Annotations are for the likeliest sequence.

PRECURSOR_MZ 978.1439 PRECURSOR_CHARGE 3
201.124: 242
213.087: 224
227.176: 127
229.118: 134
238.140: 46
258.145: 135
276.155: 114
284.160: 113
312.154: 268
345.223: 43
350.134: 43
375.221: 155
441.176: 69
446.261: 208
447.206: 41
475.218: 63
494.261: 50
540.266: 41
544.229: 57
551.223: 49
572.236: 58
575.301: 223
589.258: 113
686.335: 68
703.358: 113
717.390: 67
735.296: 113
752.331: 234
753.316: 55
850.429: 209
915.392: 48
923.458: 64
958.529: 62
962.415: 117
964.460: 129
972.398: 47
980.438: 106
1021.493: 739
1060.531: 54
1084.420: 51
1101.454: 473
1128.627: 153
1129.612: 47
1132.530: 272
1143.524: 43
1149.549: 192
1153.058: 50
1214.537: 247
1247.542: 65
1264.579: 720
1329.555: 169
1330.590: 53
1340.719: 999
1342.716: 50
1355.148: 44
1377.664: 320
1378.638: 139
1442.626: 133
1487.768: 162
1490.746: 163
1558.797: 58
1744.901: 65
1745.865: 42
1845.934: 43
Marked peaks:
y2 +EK 276.155
y3 +V 375.221
y4 +A 446.261
y5 +E 575.301
y6 +Q 703.358
y7 +F 850.429
y8 +N 964.460
y9 +G 1021.493
y10 +Q 1149.549
y11 +D 1264.579
y12 +L 1377.664
y13 +L 1490.746
b2 +EV 229.118
b5 +PDV 540.266
b8 +YNY 980.438
b11 +YGE 1329.555
b12 +L 1442.626
y2-H2O 258.145
y6-NH3 686.335
y10-NH3 1132.530
y11-NH3 1247.542
b8-H2O 962.415
a2 201.124
PD internal 213.087
LL internal 227.176
VPD internal 312.154
YGE internal 350.134
YNY internal 441.176
PDVY internal 475.218
PDVYN internal 589.258
Shortlist:
1. EVPDVYNYYGELLLDQGNFQEAVEK (probable, 90%)
PTMs: none
Calculated mass: 2931.3814 Da
Mass error: +9.7 ppm
Backbone bonds with an ion: 16 of 24
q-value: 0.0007
Observed mass: 2931.410 Da

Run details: This one is from Verticillium dahliae JR2. Experimental condition: strain: JR2; material: mycelium; medium: potato dextrose medium; time: 72 h growth; extract: GFP-Trap affinity pull-down. Proteins were proteolysed with trypsin. Analysis was carried out on Q Exactive HF. Processing: isotope clusters collapsed and converted to charge 1; other peaks left as measured.